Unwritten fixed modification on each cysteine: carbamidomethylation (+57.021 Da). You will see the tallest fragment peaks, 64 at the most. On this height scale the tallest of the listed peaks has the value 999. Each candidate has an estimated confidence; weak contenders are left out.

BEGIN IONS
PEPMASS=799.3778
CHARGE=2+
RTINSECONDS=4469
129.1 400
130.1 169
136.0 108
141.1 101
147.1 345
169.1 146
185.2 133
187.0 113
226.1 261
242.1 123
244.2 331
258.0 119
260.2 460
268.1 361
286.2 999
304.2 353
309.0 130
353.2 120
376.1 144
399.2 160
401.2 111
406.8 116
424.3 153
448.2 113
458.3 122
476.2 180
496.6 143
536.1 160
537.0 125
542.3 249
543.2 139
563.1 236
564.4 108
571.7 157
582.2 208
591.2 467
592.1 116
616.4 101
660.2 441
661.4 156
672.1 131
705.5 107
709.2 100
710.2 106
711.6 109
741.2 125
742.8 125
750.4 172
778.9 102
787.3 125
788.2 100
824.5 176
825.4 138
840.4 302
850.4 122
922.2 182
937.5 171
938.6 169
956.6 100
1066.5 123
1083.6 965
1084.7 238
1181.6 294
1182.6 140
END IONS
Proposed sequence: DSTIPKES[Phospho]PSTDLK
P(correct): 98%
Chemical formula: C64H109N16O29P
Mass error: +7.9 ppm
Bond coverage: 8 of 13
Protein's organism: Saccharomyces cerevisiae
Measured neutral mass: 1596.741 Da
Residues the ladder does not order: D1-T3, P5-K6, E7-S8, T11-D12
Peak identities: 147.1 [y1], 260.2 [y2], 476.2 [y4], 563.1 [y5], 660.2 [y6], 956.6 [y8], 1181.6 [y10], 591.2 [y10^2], 304.2 [b3], 129.1 [y1-H2O], 242.1 [y2-H2O], 458.3 [y4-H2O], 1066.5 [y9-H2O], 1083.6 [y10-H3PO4], 286.2 [b3-H2O], 399.2 [b4-H2O], 840.4 [b8-H3PO4], 937.5 [b9-H3PO4], 750.4 [prec-H3PO4^2], 1182.6 [y10 isotope]

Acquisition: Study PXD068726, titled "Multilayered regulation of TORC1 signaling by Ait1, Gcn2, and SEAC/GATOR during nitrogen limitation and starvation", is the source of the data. Taxon: Saccharomyces cerevisiae. Digestion of the proteins employed trypsin. Instrument: Orbitrap Fusion Lumos. Fragment tolerance: 0.5 m/z.